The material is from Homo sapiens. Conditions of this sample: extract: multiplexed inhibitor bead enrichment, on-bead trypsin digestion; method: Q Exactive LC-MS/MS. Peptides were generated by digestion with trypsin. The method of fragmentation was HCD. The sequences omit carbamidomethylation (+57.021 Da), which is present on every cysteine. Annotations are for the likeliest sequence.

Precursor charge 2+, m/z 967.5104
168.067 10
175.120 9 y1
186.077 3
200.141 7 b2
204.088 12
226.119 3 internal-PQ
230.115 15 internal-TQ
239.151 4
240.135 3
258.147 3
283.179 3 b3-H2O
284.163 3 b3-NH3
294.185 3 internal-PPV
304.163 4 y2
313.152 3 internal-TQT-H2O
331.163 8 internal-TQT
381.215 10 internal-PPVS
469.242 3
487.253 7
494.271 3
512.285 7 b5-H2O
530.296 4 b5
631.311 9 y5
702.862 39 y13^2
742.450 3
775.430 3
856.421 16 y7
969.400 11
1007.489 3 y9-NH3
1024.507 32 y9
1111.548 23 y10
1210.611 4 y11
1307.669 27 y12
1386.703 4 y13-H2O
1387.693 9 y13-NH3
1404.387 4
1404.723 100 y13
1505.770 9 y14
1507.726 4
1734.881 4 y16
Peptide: AKTQTPPVSPAPQPTEER
Reliability: secure
Mods: none
Calculated mass: 1932.9905 Da
Matched intensity: 83%
From protein: Src substrate cortactin (CTTN, Q14247)
Organism: Homo sapiens
Neutral mass: 1933.006 Da
Residues whose order the peaks leave open: A1-K2, T3-Q4, P10-A11, P12-Q13, P14-E16